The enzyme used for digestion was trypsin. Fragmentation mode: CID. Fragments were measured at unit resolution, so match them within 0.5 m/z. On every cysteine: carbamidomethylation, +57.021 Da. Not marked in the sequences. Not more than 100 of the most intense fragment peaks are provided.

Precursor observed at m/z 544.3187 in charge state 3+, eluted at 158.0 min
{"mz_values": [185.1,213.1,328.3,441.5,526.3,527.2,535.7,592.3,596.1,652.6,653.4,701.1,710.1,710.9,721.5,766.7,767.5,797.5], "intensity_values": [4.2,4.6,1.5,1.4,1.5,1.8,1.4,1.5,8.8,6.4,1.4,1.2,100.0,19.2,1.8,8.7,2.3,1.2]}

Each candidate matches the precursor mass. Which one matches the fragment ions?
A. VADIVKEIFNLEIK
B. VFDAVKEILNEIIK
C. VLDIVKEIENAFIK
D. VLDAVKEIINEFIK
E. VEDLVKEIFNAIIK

C fits best.

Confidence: very high, 99%
What each peak is: 185.1 (a2) | 213.1 (b2) | 596.1 (y10^2+) | 652.6 (y11^2+) | 710.1 (y12^2+) | 766.7 (y13^2+) | 797.5 (b7)